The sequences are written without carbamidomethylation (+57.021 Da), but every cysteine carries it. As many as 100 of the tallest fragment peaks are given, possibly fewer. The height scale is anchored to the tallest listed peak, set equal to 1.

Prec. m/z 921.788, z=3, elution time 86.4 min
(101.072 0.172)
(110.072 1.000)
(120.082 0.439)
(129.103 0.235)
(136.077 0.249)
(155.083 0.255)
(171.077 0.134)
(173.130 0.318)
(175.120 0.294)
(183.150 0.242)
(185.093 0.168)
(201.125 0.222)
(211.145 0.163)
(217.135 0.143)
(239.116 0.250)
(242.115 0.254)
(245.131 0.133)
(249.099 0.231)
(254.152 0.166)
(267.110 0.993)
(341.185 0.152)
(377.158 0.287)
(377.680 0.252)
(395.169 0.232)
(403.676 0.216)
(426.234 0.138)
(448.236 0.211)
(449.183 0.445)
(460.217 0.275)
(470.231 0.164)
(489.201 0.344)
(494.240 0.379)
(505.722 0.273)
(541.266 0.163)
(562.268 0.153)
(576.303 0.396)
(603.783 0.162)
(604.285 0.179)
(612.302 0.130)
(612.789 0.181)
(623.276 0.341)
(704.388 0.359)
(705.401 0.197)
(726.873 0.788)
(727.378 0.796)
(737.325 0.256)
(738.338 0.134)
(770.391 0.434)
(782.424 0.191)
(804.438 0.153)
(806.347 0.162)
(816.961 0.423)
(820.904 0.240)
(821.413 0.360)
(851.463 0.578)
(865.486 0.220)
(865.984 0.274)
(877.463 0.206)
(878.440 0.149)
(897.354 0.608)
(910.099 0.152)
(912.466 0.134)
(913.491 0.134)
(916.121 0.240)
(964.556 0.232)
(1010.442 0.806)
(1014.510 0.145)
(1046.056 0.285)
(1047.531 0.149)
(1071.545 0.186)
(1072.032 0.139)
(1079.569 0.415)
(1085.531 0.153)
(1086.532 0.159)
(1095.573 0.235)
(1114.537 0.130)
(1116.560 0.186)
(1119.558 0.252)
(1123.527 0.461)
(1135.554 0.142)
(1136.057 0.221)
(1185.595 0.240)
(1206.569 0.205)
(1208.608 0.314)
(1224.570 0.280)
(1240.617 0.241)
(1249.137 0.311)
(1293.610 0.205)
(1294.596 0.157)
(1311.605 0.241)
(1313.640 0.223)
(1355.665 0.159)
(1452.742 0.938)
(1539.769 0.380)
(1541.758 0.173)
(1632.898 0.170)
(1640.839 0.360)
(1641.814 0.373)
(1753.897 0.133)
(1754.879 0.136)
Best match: HEQVENCLLTSPFEDIFKQCLR - 0.99
Mods: only the fixed ones
Chemical formula: C120H187N33O38S2
Calculated monoisotopic mass: 2762.3156 Da
Cleavages seen: 20 of 21
Organism: Homo sapiens
Residues the ladder does not order: C20-L21
Labelled peaks: y1 at 175.120; y3 at 448.236; y4 at 576.303; y5 at 704.388; y6 at 851.463; y6^2 at 426.234; y7 at 964.556; y8 at 1079.569; y9 at 1208.608; y10 at 1355.665; y11 at 1452.742; y11^2 at 726.873; y12 at 1539.769; y12^2 at 770.391; y13 at 1640.839; y13^2 at 820.904; y14 at 1753.897; y14^2 at 877.463; y18^2 at 1135.554; y20^2 at 1249.137; y21^2 at 1313.640; b2 at 267.110; b3 at 395.169; b4 at 494.240; b5 at 623.276; b6 at 737.325; b7 at 897.354; b7^2 at 449.183; b8 at 1010.442; b8^2 at 505.722; b9 at 1123.527; b9^2 at 562.268; b10 at 1224.570; b10^2 at 612.789; b11 at 1311.605; y20-17^2 at 1240.617; b2-18 at 249.099; b3-18 at 377.158; b10-18 at 1206.569; b10-18^2 at 603.783; b10-17^2 at 604.285; b11-18 at 1293.610; b11-17 at 1294.596; b18-18^2 at 1085.531; a2 at 239.116; p-17^3 at 916.121; int. SP at 185.093; int. PF-28 at 217.135; int. PF at 245.131; int. PFED at 489.201; Imm-Q at 101.072; Imm-H at 110.072; Imm-F at 120.082; y11^2 13C at 727.378; y18^2 13C at 1136.057

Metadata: The sample was taken from Homo sapiens. The sample: extract: whole proteome; method: triplex SILAC (light/medium/heavy), basic reversed-phase fractionation, Q Exactive; silac mix: light DMSO, medium lenalidomide 1 uM, heavy lenalidomide 10 uM; fraction: 23. The protease used was trypsin. Acquired with HCD fragmentation.